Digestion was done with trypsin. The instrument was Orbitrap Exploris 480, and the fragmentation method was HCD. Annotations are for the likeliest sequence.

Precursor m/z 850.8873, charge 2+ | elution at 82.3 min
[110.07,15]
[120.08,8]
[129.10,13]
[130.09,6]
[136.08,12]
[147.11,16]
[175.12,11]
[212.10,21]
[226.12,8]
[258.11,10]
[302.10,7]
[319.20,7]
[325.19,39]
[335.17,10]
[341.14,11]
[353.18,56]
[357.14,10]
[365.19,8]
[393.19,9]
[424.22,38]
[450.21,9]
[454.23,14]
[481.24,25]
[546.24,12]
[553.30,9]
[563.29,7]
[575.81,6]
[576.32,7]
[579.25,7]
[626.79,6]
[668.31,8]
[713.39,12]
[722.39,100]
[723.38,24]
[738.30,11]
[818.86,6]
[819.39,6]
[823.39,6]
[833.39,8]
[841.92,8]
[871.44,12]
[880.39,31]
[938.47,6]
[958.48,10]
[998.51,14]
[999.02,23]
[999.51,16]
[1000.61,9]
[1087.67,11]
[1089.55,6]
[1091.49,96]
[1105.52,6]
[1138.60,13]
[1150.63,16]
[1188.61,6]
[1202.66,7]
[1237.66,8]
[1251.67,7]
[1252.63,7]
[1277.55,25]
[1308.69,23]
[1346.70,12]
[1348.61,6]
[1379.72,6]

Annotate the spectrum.
* 129.10 = y1-H2O
* 130.09 = y1-NH3
* 147.11 = y1
* 212.10 = a3
* 258.11 = AGE internal
* 319.20 = y3
* 325.19 = a4
* 335.17 = b4-H2O
* 341.14 = EPN internal
* 353.18 = b4
* 424.22 = b5
* 481.24 = b6
* 546.24 = y10(2+)
* 668.31 = y6
* 880.39 = y8
* 1091.49 = y10
* 1277.55 = y12

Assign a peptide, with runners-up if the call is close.
(pyro)-QAGLAGEPNPDC(mmts)TVTAK
Confidence: 0.99